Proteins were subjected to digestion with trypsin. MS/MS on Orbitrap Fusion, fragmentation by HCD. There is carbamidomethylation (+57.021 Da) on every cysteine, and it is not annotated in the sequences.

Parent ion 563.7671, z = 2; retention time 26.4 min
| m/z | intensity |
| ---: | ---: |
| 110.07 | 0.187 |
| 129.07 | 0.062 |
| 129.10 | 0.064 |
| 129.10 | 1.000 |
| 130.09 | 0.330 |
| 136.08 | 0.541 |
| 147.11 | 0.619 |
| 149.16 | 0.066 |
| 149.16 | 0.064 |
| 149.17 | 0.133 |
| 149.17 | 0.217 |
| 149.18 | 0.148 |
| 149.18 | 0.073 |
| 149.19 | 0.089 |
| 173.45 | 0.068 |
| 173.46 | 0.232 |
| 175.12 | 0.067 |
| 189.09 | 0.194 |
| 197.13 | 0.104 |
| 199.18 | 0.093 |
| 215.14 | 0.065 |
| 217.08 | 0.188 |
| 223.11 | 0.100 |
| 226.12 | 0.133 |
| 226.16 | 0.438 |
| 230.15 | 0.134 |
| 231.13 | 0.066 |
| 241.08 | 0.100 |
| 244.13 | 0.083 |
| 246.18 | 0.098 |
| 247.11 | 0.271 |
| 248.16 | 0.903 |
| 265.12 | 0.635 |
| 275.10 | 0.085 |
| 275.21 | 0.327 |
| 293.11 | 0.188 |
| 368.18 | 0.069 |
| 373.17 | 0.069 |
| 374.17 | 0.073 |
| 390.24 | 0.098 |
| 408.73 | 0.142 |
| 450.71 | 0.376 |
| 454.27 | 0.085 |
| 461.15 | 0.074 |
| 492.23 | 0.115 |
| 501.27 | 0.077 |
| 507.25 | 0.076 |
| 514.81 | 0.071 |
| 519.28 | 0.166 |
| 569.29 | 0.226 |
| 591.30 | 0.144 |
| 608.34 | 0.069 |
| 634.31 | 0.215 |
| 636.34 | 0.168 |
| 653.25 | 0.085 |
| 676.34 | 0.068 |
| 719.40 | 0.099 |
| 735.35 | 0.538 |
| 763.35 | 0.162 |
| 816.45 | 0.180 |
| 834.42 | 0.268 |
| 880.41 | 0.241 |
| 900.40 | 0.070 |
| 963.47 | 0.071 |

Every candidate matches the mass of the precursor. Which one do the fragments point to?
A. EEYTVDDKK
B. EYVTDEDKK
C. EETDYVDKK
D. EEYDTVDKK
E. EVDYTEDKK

The answer is B, EYVTDEDKK. b and y ions with a match: 3 for A, 9 for B, 3 for C, 3 for D and 4 for E.

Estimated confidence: almost certain, 99%
Ion assignments:
y1-H2O 129.10
y1-NH3 130.09
Imm-Y 136.08
y1 147.11
a2 265.12
b2-H2O 275.10
y2 275.21
b2 293.11
y6 2+ 368.18
int. EDK 373.17
b3-H2O 374.17
y3 390.24
int. TDED 461.15
y4-H2O 501.27
y4 519.28
y5 634.31
y6 735.35
y7 834.42